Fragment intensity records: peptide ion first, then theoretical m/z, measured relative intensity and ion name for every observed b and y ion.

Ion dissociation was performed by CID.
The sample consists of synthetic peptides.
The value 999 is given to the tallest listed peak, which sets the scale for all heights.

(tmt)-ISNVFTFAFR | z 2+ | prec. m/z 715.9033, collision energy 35
m=322.187 i=40 <y2>
m=343.254 i=280 <b1>
m=393.224 i=60 <y3>
m=430.286 i=110 <b2>
m=540.293 i=80 <y4>
m=544.329 i=270 <b3>
m=641.341 i=140 <y5>
m=643.398 i=450 <b4>
m=788.409 i=300 <y6>
m=790.466 i=270 <b5>
m=887.477 i=150 <y7>
m=891.514 i=300 <b6>
m=1001.520 i=200 <y8>
m=1038.582 i=180 <b7>
m=1088.552 i=999 <y9>
m=1109.619 i=410 <b8>
m=1256.688 i=200 <b9>

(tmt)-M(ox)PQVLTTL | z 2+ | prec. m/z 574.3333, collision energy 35
m=233.150 i=389 <y2>
m=334.197 i=444 <y3>
m=377.206 i=111 <b1>
m=447.281 i=444 <y4>
m=546.350 i=666 <y5>
m=602.317 i=111 <b3>
m=701.385 i=555 <b4>
m=771.461 i=111 <y7>
m=814.469 i=999 <b5>
m=915.517 i=944 <b6>

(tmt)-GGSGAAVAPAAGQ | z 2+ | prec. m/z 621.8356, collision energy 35
m=204.098 i=20 <y2>
m=275.135 i=20 <y3>
m=443.225 i=759 <y5>
m=514.262 i=509 <y6>
m=559.304 i=40 <b5>
m=630.341 i=30 <b6>
m=684.367 i=30 <y8>
m=729.409 i=589 <b7>
m=800.446 i=999 <b8>
m=812.426 i=20 <y10>
m=968.536 i=80 <b10>
m=1039.573 i=130 <b11>
m=1096.595 i=70 <b12>

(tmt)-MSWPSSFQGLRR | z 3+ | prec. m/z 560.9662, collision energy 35
m=175.119 i=131 <y1>
m=315.196 i=53 <y5(2+)>
m=361.211 i=105 <b1>
m=388.730 i=79 <y6(2+)>
m=432.246 i=105 <y7(2+)>
m=444.304 i=53 <y3>
m=448.243 i=184 <b2>
m=475.762 i=79 <y8(2+)>
m=501.326 i=131 <y4>
m=524.288 i=158 <y9(2+)>
m=617.328 i=131 <y10(2+)>
m=629.384 i=53 <y5>
m=634.322 i=631 <b3>
m=660.844 i=342 <y11(2+)>
m=731.375 i=26 <b4>
m=753.890 i=999 <b11(2+)>
m=776.453 i=79 <y6>
m=818.407 i=131 <b5>
m=905.439 i=131 <b6>
m=1052.507 i=53 <b7>

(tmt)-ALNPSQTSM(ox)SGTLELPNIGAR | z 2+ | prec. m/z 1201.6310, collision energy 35
m=414.291 i=141 <b2>
m=416.262 i=59 <y4>
m=528.334 i=964 <b3>
m=530.305 i=35 <y5>
m=542.311 i=24 <y10(2+)>
m=570.822 i=12 <y11(2+)>
m=625.387 i=59 <b4>
m=627.357 i=999 <y6>
m=687.856 i=12 <y13(2+)>
m=712.419 i=82 <b5>
m=731.372 i=35 <y14(2+)>
m=740.441 i=776 <y7>
m=840.478 i=270 <b6>
m=869.484 i=294 <y8>
m=889.441 i=35 <y17(2+)>
m=937.967 i=118 <y18(2+)>
m=941.525 i=270 <b7>
m=982.568 i=223 <y9>
m=994.989 i=47 <y19(2+)>
m=1028.557 i=118 <b8>
m=1051.531 i=94 <y20(2+)>
m=1083.616 i=141 <y10>
m=1140.637 i=329 <y11>
m=1175.593 i=94 <b9>
m=1227.669 i=212 <y12>
m=1262.625 i=82 <b10>
m=1319.646 i=71 <b11>
m=1374.705 i=106 <y13>
m=1420.694 i=165 <b12>
m=1461.737 i=118 <y14>
m=1533.778 i=141 <b13>
m=1562.784 i=259 <y15>
m=1662.821 i=494 <b14>
m=1690.843 i=94 <y16>
m=1775.905 i=564 <b15>
m=1872.957 i=24 <b16>
m=1874.928 i=494 <y18>
m=1988.971 i=165 <y19>

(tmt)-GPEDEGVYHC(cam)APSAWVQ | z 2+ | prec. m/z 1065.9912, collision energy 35
m=513.287 i=60 <b3>
m=607.288 i=40 <b9(2+)>
m=609.772 i=10 <y10(2+)>
m=628.314 i=270 <b4>
m=687.346 i=230 <y6>
m=722.822 i=280 <b11(2+)>
m=757.357 i=80 <b5>
m=758.383 i=60 <y7>
m=771.348 i=120 <b12(2+)>
m=814.378 i=110 <b6>
m=850.383 i=250 <b14(2+)>
m=874.373 i=20 <y15(2+)>
m=913.446 i=210 <b7>
m=918.414 i=40 <y8>
m=922.899 i=60 <y16(2+)>
m=943.422 i=709 <b15(2+)>
m=992.957 i=999 <b16(2+)>
m=1055.473 i=30 <y9>
m=1076.510 i=140 <b8>
m=1213.569 i=200 <b9>
m=1218.536 i=70 <y10>
m=1317.604 i=10 <y11>
m=1373.599 i=120 <b10>
m=1374.626 i=70 <y12>
m=1444.636 i=480 <b11>
m=1503.669 i=80 <y13>
m=1618.695 i=20 <y14>
m=1699.758 i=20 <b14>
m=1844.791 i=10 <y16>

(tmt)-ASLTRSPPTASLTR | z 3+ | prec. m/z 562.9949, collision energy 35
m=175.119 i=80 <y1>
m=276.167 i=10 <y2>
m=301.207 i=50 <b1>
m=373.214 i=70 <y7(2+)>
m=379.740 i=999 <b5(2+)>
m=388.239 i=130 <b2>
m=389.251 i=60 <y3>
m=421.740 i=390 <y8(2+)>
m=423.256 i=649 <b6(2+)>
m=465.256 i=20 <y9(2+)>
m=476.283 i=50 <y4>
m=501.323 i=170 <b3>
m=520.309 i=40 <b8(2+)>
m=543.307 i=290 <y10(2+)>
m=547.320 i=120 <y5>
m=570.832 i=50 <b9(2+)>
m=593.831 i=10 <y11(2+)>
m=602.371 i=130 <b4>
m=606.351 i=120 <b10(2+)>
m=648.367 i=80 <y6>
m=649.867 i=360 <b11(2+)>
m=650.373 i=270 <y12(2+)>
m=693.889 i=120 <y13(2+)>
m=706.409 i=260 <b12(2+)>
m=745.420 i=300 <y7>
m=756.933 i=360 <b13(2+)>
m=758.472 i=80 <b5>
m=842.473 i=569 <y8>
m=845.504 i=20 <b6>
m=929.505 i=250 <y9>

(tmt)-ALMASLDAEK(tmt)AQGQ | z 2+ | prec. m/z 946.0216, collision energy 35
m=301.207 i=80 <b1>
m=414.291 i=140 <b2>
m=545.332 i=150 <b3>
m=616.369 i=120 <b4>
m=673.859 i=20 <y11(2+)>
m=703.401 i=120 <b5>
m=744.928 i=200 <b10(2+)>
m=760.451 i=160 <y5>
m=780.447 i=260 <b11(2+)>
m=795.922 i=10 <y13(2+)>
m=816.485 i=120 <b6>
m=844.476 i=350 <b12(2+)>
m=872.987 i=999 <b13(2+)>
m=889.494 i=60 <y6>
m=931.512 i=290 <b7>
m=960.531 i=290 <y7>
m=1002.549 i=60 <b8>
m=1075.558 i=140 <y8>
m=1131.592 i=120 <b9>
m=1188.642 i=70 <y9>
m=1275.674 i=160 <y10>
m=1346.711 i=110 <y11>
m=1477.752 i=100 <y12>
m=1488.850 i=20 <b10>
m=1559.887 i=30 <b11>
m=1590.836 i=50 <y13>

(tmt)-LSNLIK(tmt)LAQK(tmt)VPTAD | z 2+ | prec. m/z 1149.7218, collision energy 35
m=529.806 i=10 <y8(2+)>
m=544.329 i=20 <b3>
m=586.348 i=20 <y9(2+)>
m=656.442 i=20 <b8(2+)>
m=657.413 i=40 <b4>
m=720.471 i=10 <b9(2+)>
m=764.977 i=20 <y10(2+)>
m=770.497 i=60 <b5>
m=859.509 i=30 <y6>
m=878.061 i=40 <y12(2+)>
m=899.100 i=639 <b10(2+)>
m=935.082 i=130 <y13(2+)>
m=948.634 i=999 <b11(2+)>
m=978.598 i=30 <y14(2+)>
m=987.567 i=30 <y7>
m=997.161 i=10 <b12(2+)>
m=1047.685 i=70 <b13(2+)>
m=1058.604 i=60 <y8>
m=1083.203 i=130 <b14(2+)>
m=1127.755 i=140 <b6>
m=1171.688 i=30 <y9>
m=1240.839 i=50 <b7>
m=1311.876 i=50 <b8>
m=1439.935 i=50 <b9>
m=1528.946 i=40 <y10>
m=1642.030 i=20 <y11>
m=1896.261 i=10 <b11>

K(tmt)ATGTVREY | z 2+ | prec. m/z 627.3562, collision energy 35
m=182.081 i=16 <y1>
m=283.650 i=31 <y4(2+)>
m=294.189 i=47 <b4(2+)>
m=311.124 i=47 <y2>
m=344.713 i=78 <b5(2+)>
m=394.247 i=109 <b6(2+)>
m=413.209 i=47 <y7(2+)>
m=429.302 i=297 <b2>
m=448.727 i=47 <y8(2+)>
m=467.225 i=62 <y3>
m=472.298 i=796 <b7(2+)>
m=530.350 i=234 <b3>
m=536.819 i=999 <b8(2+)>
m=566.293 i=156 <y4>
m=587.371 i=437 <b4>
m=667.341 i=47 <y5>
m=688.419 i=203 <b5>
m=724.362 i=47 <y6>
m=787.488 i=328 <b6>
m=825.410 i=234 <y7>
m=896.447 i=125 <y8>
m=943.589 i=62 <b7>
m=1072.631 i=16 <b8>

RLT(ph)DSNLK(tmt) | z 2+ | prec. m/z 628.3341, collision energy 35
m=270.192 i=240 <b2>
m=327.136 i=50 <b5(2+)>
m=345.721 i=10 <y4(2+)>
m=376.276 i=470 <y1>
m=384.158 i=140 <b6(2+)>
m=403.234 i=30 <y5(2+)>
m=440.700 i=80 <b7(2+)>
m=451.206 i=140 <b3>
m=489.360 i=260 <y2>
m=493.741 i=40 <y6(2+)>
m=550.284 i=430 <y7(2+)>
m=566.233 i=689 <b4>
m=603.403 i=310 <y3>
m=653.265 i=40 <b5>
m=690.435 i=879 <y4>
m=767.308 i=60 <b6>
m=805.462 i=999 <y5>
m=880.392 i=130 <b7>
m=986.476 i=140 <y6>
m=1099.560 i=180 <y7>

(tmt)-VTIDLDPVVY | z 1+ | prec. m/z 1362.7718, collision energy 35
m=430.286 i=10 <b2>
m=543.370 i=30 <b3>
m=658.397 i=200 <b4>
m=771.481 i=110 <b5>
m=886.508 i=999 <b6>
m=983.561 i=20 <b7>
m=1082.630 i=160 <b8>
m=1181.698 i=330 <b9>